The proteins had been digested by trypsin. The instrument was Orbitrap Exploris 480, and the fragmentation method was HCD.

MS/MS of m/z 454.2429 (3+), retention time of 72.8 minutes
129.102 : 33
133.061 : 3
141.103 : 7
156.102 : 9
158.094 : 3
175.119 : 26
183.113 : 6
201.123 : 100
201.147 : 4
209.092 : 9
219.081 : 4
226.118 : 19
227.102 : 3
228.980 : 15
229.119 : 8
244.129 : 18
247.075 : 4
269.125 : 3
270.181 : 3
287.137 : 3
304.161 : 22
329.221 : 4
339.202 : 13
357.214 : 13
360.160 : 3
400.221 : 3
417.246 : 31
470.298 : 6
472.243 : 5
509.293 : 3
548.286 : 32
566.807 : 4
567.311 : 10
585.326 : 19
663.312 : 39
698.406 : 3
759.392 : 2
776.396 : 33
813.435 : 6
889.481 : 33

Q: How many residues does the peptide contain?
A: Residue count: 11.

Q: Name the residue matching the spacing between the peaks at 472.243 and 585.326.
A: A gap of 113.083 fits leucine or isoleucine (L/I), residue mass 113.084.

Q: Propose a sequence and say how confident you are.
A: DIDKLLDMLER (99%)

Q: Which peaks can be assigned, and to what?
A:
m/z 175.119: y1
m/z 304.161: y2
m/z 417.246: y3
m/z 548.286: y4
m/z 663.312: y5
m/z 776.396: y6
m/z 889.481: y7
m/z 509.293: y8++
m/z 566.807: y9++
m/z 229.119: b2
m/z 472.243: b4
m/z 585.326: b5
m/z 698.406: b6
m/z 813.435: b7
m/z 158.094: y1-NH3
m/z 287.137: y2-NH3
m/z 400.221: y3-NH3
m/z 567.311: b5-H2O
m/z 201.123: a2
m/z 219.081: int. DM-CO
m/z 244.129: int. DK
m/z 247.075: int. DM
m/z 357.214: int. IDK
m/z 360.160: int. LDM
m/z 470.298: int. IDKL

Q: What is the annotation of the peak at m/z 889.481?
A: It is y7 at m/z 889.481: the last 7 residues (LLDMLER), charge 1+.

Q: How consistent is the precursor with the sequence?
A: theoretical_mz=454.2429; error=+0.1 ppm.